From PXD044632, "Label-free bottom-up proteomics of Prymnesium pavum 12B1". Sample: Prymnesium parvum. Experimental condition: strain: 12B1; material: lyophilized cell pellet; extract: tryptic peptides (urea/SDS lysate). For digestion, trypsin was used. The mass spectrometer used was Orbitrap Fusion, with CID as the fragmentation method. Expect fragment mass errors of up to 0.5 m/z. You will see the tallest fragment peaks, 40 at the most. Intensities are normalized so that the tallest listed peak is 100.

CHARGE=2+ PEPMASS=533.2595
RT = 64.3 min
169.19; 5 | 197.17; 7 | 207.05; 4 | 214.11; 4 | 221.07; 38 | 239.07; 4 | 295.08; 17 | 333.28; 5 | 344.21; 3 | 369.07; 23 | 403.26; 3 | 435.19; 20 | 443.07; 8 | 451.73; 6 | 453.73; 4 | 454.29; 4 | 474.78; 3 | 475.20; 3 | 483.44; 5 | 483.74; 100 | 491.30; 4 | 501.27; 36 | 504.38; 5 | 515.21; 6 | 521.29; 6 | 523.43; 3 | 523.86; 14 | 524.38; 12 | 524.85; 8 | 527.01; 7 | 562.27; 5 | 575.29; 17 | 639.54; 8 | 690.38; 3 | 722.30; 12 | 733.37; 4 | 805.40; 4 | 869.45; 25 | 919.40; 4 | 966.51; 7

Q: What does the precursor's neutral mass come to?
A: Using (m/z − 1.00728) × 2, the mass is 1064.504 Da.

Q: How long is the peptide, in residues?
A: Number of residues: 9.

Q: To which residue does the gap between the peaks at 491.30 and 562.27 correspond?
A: For a gap of 70.97, the match is alanine (A), with residue mass 71.04.

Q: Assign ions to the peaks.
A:
169.19: a2
197.17: b2
333.28: y2
344.21: b3
435.19: y7^2+
483.74: y8^2+
491.30: b4
504.38: y4
524.38: prec-H2O^2+
562.27: b5
575.29: y5
722.30: y6
733.37: b7
869.45: y7
919.40: b8
966.51: y8

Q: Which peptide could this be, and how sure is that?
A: VPFM(+15.99)AGNWK
Estimated probability: 99%
Alternative assignments: -

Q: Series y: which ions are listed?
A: y2, y4, y5, y6, y7 and y8.